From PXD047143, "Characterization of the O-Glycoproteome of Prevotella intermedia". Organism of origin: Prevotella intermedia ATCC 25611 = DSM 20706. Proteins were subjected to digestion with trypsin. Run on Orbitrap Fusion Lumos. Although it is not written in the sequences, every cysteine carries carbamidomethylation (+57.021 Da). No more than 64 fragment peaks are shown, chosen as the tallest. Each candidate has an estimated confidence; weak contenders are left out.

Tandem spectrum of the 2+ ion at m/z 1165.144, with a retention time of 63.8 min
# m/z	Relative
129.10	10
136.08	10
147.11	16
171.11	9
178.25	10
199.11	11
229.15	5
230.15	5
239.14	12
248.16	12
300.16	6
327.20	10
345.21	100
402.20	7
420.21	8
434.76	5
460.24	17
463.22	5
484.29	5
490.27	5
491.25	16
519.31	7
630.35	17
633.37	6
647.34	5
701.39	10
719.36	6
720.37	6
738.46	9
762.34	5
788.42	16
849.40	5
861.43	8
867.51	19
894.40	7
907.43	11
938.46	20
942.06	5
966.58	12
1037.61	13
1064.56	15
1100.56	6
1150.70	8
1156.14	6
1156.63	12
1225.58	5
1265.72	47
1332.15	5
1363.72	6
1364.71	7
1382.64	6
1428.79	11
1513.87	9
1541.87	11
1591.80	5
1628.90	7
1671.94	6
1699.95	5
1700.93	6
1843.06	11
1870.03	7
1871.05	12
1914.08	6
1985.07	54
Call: IRQNIIEVALDYLSAGLDPTK
Confidence in the match: tentative
Lower-ranked matches: IRQNIIEVALDYLSAGIDPTK (tentative)
The I/L forms fit the peaks equally well.
Ions assigned for the leading candidate: 345.21 [y3], 1985.07 [b18], 1265.72 [b11], 867.51 [b7], 630.35 [y6], 460.24 [y4], 147.11 [y1], 788.42 [y8], 1064.56 [y10], 1037.61 [b9], 248.16 [y2], 966.58 [b8], 1156.63 [p-NH3^2], 1428.79 [b12], 199.11 [internal-PT], 1541.87 [b13], 327.20 [y3-H2O], 129.10 [y1-H2O], 136.08 [imm Y], 701.39 [y7], 738.46 [b6], 171.11 [internal-VA], 1513.87 [a13], 1150.70 [b10], 1870.03 [b17], 1364.71 [y13 M+1], 1628.90 [b14], 633.37 [b11^2], 1156.14 [p-H2O^2], 300.16 [internal-EVA], 1671.94 [a15], 1363.72 [y13], 1699.95 [b15], 463.22 [internal-ALDY], 1591.80 [y15], 230.15 [y2-H2O]